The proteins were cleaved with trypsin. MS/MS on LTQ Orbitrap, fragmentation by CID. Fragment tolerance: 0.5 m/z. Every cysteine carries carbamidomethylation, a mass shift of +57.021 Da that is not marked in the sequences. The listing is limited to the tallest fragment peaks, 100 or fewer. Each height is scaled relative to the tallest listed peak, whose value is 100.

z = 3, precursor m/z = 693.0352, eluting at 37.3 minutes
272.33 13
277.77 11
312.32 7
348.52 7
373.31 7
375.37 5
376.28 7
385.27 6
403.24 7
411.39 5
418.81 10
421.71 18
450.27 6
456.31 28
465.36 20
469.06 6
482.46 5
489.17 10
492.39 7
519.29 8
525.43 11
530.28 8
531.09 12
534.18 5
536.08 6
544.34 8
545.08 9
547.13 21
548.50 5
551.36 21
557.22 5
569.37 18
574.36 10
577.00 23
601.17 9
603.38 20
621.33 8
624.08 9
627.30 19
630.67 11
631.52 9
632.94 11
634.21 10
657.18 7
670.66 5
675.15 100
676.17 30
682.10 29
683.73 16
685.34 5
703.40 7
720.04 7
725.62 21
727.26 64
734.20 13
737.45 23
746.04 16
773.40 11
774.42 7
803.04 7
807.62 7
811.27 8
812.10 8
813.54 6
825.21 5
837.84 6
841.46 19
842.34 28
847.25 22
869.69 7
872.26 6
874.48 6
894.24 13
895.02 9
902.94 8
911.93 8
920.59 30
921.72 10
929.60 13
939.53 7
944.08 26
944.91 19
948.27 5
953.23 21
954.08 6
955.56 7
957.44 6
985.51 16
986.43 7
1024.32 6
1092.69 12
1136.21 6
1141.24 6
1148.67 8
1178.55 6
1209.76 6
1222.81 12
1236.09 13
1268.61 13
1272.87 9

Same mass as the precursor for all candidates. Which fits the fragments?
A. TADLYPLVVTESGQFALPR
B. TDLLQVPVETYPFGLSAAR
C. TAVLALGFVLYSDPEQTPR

TAVLALGFVLYSDPEQTPR (C).

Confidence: firm
Labelled peaks: 373.31 is y3, 385.27 is b4, 421.71 is y7++, 456.31 is b5, 465.36 is y8++, 551.36 is b6-H2O, 569.37 is b6, 603.38 is y10++, 727.26 is y6, 773.40 is b8, 811.27 is y14++, 842.34 is y7, 953.23 is y17++, 985.51 is b10, 986.43 is b10 13C, 1148.67 is b11